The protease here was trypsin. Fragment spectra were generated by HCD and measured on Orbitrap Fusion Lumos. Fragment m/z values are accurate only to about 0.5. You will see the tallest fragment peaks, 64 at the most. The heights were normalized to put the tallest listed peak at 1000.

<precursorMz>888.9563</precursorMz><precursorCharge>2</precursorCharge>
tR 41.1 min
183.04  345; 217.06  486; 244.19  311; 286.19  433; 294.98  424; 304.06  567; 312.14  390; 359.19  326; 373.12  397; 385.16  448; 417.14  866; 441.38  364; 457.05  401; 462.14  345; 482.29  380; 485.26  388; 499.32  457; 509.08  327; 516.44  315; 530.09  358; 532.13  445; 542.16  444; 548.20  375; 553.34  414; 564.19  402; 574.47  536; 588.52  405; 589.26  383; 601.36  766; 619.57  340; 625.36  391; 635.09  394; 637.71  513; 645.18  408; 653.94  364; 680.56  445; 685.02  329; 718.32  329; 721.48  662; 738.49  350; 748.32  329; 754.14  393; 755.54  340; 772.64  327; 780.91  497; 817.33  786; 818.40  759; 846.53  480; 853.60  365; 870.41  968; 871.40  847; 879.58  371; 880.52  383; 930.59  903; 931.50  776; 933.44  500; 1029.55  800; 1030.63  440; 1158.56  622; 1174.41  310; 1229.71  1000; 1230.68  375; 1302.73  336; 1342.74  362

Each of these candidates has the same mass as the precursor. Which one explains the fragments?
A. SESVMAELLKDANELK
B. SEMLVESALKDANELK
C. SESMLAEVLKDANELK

C, sequence SESMLAEVLKDANELK.

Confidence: 99%
Ions assigned: y11 1229.71 | y8 930.59 | b4-H2O 417.14 | y9 1029.55 | y7 817.33 | y10 1158.56 | b3 304.06 | y5 574.47 | y14++ 780.91 | b2 217.06 | y9 iso1 1030.63 | y11 iso1 1230.68 | b5 548.20 | y12 1342.74 | b7 748.32